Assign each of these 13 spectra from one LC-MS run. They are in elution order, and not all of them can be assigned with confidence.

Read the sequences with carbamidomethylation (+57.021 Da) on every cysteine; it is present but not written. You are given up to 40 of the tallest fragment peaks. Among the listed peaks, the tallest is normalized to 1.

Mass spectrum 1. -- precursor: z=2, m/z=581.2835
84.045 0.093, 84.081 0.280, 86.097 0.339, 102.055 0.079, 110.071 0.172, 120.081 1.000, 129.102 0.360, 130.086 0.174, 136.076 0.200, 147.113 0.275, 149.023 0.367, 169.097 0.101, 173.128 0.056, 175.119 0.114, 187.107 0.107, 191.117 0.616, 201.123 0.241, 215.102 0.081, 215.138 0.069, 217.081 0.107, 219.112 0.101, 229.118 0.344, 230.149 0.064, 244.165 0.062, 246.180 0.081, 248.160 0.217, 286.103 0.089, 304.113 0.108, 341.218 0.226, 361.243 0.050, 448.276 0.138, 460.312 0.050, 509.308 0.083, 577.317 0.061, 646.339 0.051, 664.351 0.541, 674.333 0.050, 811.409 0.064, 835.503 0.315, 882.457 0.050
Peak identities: 147.113 y1 | 246.180 y2 | 460.312 y4 | 215.102 b2 | 129.102 y1-H2O | 130.086 y1-NH3 | 187.107 a2 | 84.045 E-H2O immonium | 84.081 K-NH3 immonium | 86.097 L/I immonium | 102.055 E immonium
Top candidate: VDDNEETIVK (confidence 0.90)
Error: -3.1 ppm; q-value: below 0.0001

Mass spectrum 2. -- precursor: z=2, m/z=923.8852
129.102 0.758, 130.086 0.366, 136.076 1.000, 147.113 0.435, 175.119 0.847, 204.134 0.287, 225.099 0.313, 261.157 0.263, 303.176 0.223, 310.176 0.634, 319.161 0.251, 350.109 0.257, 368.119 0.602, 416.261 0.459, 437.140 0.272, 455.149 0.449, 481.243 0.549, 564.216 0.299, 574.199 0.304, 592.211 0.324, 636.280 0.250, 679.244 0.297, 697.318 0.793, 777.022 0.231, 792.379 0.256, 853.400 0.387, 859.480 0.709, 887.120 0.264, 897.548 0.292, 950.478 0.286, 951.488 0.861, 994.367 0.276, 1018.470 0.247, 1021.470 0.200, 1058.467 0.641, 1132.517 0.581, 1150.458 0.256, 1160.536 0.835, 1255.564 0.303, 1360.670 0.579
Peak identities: 147.113 y1 | 310.176 y2 | 481.243 y4 | 697.318 y6 | 853.400 y8 | 1255.564 y11 | 368.119 b3 | 455.149 b4 | 592.211 b5 | 679.244 b6 | 994.367 b8 | 1150.458 b10 | 129.102 y1-H2O | 130.086 y1-NH3 | 350.109 b3-H2O | 437.140 b4-H2O | 574.199 b5-H2O | 564.216 a5 | 225.099 HS internal | 136.076 Y immonium
Top candidate: DDHSHSWEGVSEGNYK (confidence 0.99)
Error: +0.2 ppm; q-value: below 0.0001

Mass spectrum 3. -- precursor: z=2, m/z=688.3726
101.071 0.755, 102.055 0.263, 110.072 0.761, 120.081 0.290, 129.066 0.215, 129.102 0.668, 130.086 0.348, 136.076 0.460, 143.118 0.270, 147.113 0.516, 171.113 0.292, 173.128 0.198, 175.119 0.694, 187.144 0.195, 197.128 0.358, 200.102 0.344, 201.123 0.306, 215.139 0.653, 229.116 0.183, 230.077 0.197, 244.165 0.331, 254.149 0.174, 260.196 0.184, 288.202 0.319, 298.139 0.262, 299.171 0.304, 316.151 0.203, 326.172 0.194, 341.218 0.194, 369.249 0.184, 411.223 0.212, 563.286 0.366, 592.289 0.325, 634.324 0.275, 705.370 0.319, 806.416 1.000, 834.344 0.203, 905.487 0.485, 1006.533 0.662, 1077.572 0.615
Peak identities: 175.119 y1 | 592.289 y5 | 705.370 y6 | 806.416 y7 | 905.487 y8 | 1006.533 y9 | 1077.572 y10 | 171.113 b2 | 299.171 b3 | 143.118 a2 | 101.071 Q immonium
Top candidate: VAQATVTIMNTAR (confidence 0.99)
Error: +1.2 ppm; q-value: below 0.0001; Source protein: Dolichyl-diphosphooligosaccharide--protein glycosyltransferase subunit 2 (G4LWX4)

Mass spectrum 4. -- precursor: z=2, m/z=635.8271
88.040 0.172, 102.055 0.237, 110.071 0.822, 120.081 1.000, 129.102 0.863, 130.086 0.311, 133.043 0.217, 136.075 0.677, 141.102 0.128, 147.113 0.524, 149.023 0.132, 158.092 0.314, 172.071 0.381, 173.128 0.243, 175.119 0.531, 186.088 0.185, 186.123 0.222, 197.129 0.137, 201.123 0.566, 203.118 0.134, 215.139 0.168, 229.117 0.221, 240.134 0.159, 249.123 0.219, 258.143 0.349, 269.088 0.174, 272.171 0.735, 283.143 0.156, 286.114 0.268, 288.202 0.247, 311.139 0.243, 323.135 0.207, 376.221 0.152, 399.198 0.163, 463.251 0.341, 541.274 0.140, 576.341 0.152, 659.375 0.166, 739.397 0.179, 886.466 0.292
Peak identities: 147.113 y1 | 376.221 y3 | 463.251 y4 | 739.397 y6 | 886.466 y7 | 172.071 b2 | 286.114 b3 | 129.102 y1-H2O | 130.086 y1-NH3 | 258.143 y2-NH3 | 269.088 b3-NH3 | 120.081 F immonium | 136.075 Y immonium
Top candidate: GNNVFYISTQK (confidence 0.99)
Error: +3.4 ppm; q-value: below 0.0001; Source protein: U6 snRNA-associated Sm-like protein LSm6 (A0A5K4F7H8)

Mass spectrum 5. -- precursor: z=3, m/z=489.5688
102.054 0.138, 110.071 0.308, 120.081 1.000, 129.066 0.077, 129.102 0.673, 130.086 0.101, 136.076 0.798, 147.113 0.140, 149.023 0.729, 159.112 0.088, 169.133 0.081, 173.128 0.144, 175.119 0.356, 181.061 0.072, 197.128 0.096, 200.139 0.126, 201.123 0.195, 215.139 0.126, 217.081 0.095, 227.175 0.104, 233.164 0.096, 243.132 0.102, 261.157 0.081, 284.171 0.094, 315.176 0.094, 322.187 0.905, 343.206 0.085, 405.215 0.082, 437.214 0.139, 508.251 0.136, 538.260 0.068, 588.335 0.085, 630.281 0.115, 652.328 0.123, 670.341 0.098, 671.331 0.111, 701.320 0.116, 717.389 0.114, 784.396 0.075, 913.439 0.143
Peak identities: 147.113 y1 | 284.171 y2 | 129.102 y1-H2O | 130.086 y1-NH3 | 102.054 E immonium | 110.071 H immonium | 120.081 F immonium | 136.076 Y immonium
Top candidate: NSSLEIYNFDHK (confidence 0.60)

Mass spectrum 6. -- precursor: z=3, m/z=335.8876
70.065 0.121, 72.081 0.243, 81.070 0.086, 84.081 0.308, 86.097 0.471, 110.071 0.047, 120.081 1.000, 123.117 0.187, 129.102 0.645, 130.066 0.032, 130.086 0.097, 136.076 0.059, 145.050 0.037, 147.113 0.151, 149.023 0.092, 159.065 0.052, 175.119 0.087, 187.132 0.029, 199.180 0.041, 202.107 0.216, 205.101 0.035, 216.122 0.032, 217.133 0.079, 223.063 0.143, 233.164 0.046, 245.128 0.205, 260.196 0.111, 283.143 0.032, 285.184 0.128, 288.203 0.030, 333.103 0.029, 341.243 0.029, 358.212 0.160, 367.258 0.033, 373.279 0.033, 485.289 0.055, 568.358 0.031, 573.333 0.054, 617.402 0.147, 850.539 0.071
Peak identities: 147.113 y1 | 260.196 y2 | 373.279 y3 | 617.402 y5 | 129.102 y1-H2O | 130.086 y1-NH3 | 233.164 a2 | 358.212 PFI internal | 70.065 P immonium | 84.081 K-NH3 immonium | 86.097 L/I immonium | 120.081 F immonium
Top candidate: FLKPFIIK (confidence 0.99)
Error: -1.3 ppm; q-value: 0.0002

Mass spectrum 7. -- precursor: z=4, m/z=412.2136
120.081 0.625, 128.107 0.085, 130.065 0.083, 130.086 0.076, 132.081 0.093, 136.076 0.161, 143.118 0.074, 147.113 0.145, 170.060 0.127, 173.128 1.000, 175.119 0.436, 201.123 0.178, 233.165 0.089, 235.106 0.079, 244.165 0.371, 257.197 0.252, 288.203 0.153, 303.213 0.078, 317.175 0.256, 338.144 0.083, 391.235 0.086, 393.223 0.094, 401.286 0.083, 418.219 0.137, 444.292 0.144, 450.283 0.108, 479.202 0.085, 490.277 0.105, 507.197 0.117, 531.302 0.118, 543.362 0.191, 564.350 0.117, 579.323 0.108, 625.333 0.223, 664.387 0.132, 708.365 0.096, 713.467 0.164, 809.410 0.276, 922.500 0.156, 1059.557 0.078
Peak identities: 175.119 y1 | 303.213 y2 | 450.283 y3 | 579.323 y4 | 708.365 y5 | 809.410 y6 | 922.500 y7 | 1059.557 y8 | 201.123 b2 | 173.128 a2 | 338.144 AEH internal | 120.081 F immonium
Top candidate: TVWAEHLTEEFKR (confidence 0.99)
Error: -0.4 ppm; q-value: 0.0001; Source protein: Putative 60s ribosomal protein L3 (A0A3Q0KFH7)

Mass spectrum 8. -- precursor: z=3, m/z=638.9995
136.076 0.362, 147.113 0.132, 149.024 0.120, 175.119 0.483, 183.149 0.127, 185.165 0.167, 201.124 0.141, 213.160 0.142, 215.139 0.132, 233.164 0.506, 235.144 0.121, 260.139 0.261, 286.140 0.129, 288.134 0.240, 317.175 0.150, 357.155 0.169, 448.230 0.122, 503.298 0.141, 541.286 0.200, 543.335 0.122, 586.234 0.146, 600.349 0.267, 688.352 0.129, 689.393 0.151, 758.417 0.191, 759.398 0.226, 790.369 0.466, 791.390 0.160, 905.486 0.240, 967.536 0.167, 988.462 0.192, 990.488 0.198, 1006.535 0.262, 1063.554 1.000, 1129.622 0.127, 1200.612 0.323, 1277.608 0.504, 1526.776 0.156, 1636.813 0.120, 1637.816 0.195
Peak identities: 175.119 y1 | 503.298 y4 | 600.349 y5 | 758.417 y7 | 905.486 y8 | 1006.535 y9 | 1063.554 y10 | 1200.612 y11 | 1526.776 y15 | 1636.813 y16-H2O | 1637.816 y16-NH3 | 233.164 a2 | 201.124 SL internal
Top candidate: FLQGPATHGTFGTPQSLR (confidence 0.99)
Error: +1.0 ppm; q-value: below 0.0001

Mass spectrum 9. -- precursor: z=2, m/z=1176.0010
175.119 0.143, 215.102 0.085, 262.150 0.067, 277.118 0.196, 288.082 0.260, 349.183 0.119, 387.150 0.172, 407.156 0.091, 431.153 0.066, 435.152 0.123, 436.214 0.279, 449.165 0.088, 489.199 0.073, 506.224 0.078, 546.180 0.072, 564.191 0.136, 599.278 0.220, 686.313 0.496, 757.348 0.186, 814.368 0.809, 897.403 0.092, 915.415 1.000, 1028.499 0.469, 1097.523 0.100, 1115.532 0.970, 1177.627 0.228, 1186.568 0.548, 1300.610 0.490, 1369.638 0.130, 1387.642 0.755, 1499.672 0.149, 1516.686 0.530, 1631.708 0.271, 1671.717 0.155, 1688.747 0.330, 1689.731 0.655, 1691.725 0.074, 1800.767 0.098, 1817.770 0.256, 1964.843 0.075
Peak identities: 175.119 y1 | 262.150 y2 | 349.183 y3 | 436.214 y4 | 599.278 y5 | 686.313 y6 | 757.348 y7 | 814.368 y8 | 915.415 y9 | 1028.499 y10 | 1115.532 y11 | 1186.568 y12 | 1300.610 y13 | 1387.642 y14 | 1516.686 y15 | 1631.708 y16 | 1688.747 y17 | 1817.770 y18 | 1964.843 y19 | 215.102 b2 | 387.150 b4 | 897.403 y9-H2O | 1097.523 y11-H2O | 1369.638 y14-H2O | 1499.672 y15-NH3 | 1671.717 y17-NH3 | 277.118 FE internal | 288.082 DGD internal | 435.152 DGDF internal | 449.165 GDFE internal
Top candidate: VDGDFEGDESNASLTGASYSSSR (confidence 0.99)
Error: +1.8 ppm; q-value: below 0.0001; Source protein: LTD domain-containing protein (A0A5K4FFR4)

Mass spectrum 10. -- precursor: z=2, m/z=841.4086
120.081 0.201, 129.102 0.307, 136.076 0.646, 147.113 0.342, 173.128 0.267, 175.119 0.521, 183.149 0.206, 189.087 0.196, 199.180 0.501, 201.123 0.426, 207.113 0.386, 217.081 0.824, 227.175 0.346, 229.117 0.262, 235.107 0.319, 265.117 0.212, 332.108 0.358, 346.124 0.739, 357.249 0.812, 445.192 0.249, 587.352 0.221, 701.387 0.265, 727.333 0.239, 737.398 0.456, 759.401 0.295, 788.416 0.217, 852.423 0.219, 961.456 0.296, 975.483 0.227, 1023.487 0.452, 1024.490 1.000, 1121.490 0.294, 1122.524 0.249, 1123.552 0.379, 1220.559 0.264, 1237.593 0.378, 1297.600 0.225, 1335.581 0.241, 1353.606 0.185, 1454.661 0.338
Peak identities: 147.113 y1 | 357.249 y3 | 975.483 y8 | 217.081 b2 | 346.124 b3 | 445.192 b4 | 129.102 y1-H2O | 189.087 a2 | 136.076 Y immonium
Top candidate: TDEVYVCDTEIPIK (confidence 0.90)
Error: +6.5 ppm; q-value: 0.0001; Source protein: Lysosome-associated membrane glycoprotein 2 (A0A5K4FCE2)

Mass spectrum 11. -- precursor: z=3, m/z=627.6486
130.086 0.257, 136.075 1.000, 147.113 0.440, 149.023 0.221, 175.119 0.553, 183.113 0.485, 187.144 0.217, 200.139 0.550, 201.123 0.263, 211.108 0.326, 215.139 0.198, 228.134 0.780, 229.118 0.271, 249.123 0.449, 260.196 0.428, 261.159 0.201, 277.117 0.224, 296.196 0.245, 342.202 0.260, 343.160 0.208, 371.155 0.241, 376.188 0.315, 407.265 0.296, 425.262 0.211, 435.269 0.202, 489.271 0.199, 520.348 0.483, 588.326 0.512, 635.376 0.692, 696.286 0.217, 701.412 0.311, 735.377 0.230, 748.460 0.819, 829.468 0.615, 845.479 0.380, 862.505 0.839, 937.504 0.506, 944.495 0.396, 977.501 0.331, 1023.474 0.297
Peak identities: 175.119 y1 | 425.262 y3 | 588.326 y4 | 701.412 y5 | 829.468 y7 | 944.495 y8 | 136.075 Y immonium
Top candidate: FNQTLADFDGAIYHLR (confidence 0.90)
Error: +1.2 ppm; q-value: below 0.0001

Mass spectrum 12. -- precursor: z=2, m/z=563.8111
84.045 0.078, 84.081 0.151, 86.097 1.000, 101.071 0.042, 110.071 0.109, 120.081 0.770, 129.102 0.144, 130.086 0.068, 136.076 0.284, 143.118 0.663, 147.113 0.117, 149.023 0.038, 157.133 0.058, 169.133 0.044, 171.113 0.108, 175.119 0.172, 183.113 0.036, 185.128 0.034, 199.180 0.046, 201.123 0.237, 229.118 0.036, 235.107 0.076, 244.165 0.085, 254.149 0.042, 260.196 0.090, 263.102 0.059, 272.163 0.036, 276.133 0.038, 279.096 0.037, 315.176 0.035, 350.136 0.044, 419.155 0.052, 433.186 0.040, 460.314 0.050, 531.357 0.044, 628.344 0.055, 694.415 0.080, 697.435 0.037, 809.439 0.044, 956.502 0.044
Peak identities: 147.113 y1 | 260.196 y2 | 460.314 y4 | 694.415 y6 | 809.439 y7 | 956.502 y8 | 171.113 b2 | 129.102 y1-H2O | 130.086 y1-NH3 | 143.118 a2 | 183.113 SL-H2O internal | 201.123 SL internal | 235.107 YA internal | 263.102 FD internal | 279.096 DY internal | 350.136 DYA internal | 84.081 K-NH3 immonium | 86.097 L/I immonium | 120.081 F immonium | 136.076 Y immonium
Top candidate: GIFDYASLLK (confidence 0.99)
Error: +0.6 ppm; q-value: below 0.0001; Source protein: Ubiquitin-conjugating enzyme E2 Z (G4V774)

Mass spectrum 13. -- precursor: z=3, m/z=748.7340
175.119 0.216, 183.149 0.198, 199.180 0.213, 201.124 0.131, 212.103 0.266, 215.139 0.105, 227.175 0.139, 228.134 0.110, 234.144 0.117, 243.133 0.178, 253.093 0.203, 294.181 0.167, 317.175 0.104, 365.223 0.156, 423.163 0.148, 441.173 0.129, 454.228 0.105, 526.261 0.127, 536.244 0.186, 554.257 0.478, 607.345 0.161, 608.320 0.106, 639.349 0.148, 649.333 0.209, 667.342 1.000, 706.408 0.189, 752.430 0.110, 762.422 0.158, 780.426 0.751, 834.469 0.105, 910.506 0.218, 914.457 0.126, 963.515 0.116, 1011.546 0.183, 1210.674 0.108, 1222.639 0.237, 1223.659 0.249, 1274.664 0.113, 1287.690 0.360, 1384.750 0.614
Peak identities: 294.181 y2 | 365.223 y3 | 607.345 y5 | 706.408 y6 | 910.506 y8 | 1011.546 y9 | 1222.639 y11 | 253.093 b2 | 441.173 b4 | 554.257 b5 | 667.342 b6 | 780.426 b7 | 423.163 b4-H2O | 536.244 b5-H2O | 649.333 b6-H2O | 762.422 b7-H2O | 608.320 b11-H2O 2+ | 526.261 a5 | 639.349 a6 | 752.430 a7 | 199.180 IL-CO internal | 212.103 PN internal | 215.139 TI internal | 227.175 IL internal | 243.133 IE internal | 454.228 IEPN internal
Top candidate: HDSTILLIEPNTGFVLEAFK (confidence 0.99)
Error: -1.6 ppm; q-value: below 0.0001

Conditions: Species: Schistosoma mansoni. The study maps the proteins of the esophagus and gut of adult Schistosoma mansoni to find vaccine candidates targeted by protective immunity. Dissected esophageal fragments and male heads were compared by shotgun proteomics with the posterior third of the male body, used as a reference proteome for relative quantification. Adult worms perfused from mice at 45 days, fixed in RNAlater, microdissected; sonicated, RapiGest denaturation, reduction/alkylation, trypsin digestion; nano-LC-MS/MS DDA on Q Exactive HF, Orbitrap Fusion (CID/HCD) or Q Exactive (geLC). Recorded for this sample: material: male head; time: adult, 45 days after mouse infection; sex: male. Cleavage enzyme: trypsin.